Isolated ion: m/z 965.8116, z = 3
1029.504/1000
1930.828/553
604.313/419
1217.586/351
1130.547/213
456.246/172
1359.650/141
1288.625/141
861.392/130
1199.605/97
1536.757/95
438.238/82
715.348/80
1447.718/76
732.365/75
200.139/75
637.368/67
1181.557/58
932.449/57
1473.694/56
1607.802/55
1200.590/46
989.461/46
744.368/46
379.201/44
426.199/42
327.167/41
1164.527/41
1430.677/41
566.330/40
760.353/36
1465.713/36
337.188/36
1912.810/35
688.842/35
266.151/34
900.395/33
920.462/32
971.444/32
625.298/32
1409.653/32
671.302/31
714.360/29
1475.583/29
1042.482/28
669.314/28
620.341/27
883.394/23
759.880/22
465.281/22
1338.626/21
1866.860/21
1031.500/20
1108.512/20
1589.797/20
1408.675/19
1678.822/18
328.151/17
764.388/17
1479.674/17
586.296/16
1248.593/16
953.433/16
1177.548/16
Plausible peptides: {"AKPPAATPGTAGGTESAAAASTPAEQPQTMK": "good"}
Modifications: none
Elemental formula: C121H199N35O45S
Error: +1.7 ppm
Bonds covered: 13 of 30
From protein: F-box domain-containing protein (SMACR_02876, A0A8S8ZPT1)
Protein positions: 166-196
Precursor neutral mass: 2894.413 Da
Peak assignments:
y(3)	379.201
y(5)	604.313
y(6)	732.365
y(8)	932.449
y(9)	1029.504
y(10)	1130.547
y(11)	1217.586
y(12)	1288.625
y(13)	1359.650
y(14)	1430.677
b(2)	200.139
b(5)	465.281
b(7)	637.368
b(17)	1465.713
b(18)	1536.757
b(19)	1607.802
b(20)	1678.822
y(5)-H2O	586.296
y(6)-H2O	714.360
y(6)-NH3	715.348
b(7)-NH3	620.341
b(10)-NH3++	438.238
b(16)-H2O++	688.842
b(17)-H2O	1447.718
b(18)-H2O++	759.880
b(19)-H2O	1589.797
internal-PPA	266.151
internal-PQT	327.167
internal-PPAA	337.188
internal-PAEQ	426.199

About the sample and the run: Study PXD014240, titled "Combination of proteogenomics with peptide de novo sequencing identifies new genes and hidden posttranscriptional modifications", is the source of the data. Sample species: Sordaria macrospora. Sample details: strain: R19027 (wild type); genotype: wild type; genome: PRJNA391581; material: mycelium; time: 7 days; medium: BMM liquid medium; method: trypsin digestion, pH 8. The sample was digested using trypsin.